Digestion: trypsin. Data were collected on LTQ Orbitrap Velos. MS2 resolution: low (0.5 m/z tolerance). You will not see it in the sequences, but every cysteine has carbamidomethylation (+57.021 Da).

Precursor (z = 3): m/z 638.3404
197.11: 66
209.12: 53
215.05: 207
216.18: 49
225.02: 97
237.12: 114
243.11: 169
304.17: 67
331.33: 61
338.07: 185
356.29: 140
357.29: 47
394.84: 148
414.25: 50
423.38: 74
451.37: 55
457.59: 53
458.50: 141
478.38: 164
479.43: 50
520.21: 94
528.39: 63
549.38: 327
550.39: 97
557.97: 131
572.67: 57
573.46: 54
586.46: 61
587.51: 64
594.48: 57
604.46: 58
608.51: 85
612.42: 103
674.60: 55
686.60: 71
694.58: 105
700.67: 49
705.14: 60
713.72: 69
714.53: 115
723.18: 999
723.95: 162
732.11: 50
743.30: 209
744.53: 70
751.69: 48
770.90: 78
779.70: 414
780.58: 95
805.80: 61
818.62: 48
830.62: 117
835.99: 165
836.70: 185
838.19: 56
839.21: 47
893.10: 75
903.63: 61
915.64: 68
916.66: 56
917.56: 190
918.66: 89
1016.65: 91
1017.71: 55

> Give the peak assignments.
mz,ion
243.11,b2
356.29,b3
357.29,b3 iso1
451.37,b4-H2O
478.38,y4
479.43,y4 iso1
520.21,y15+++
549.38,y5
550.39,y5 iso1
557.97,y16+++
612.42,a6
694.58,y13++
723.18,y14++
743.30,y7
779.70,y15++
830.62,y8
835.99,y16++
917.56,y9
918.66,y9 iso1
1016.65,y10
1017.71,y10 iso1

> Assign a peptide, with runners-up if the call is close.
ELLIGNEKVSSGHATTTR
Est. probability: 0.99
Alternatives: none found

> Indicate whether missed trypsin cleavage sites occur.
Yes; the enzyme missed 1, after K8.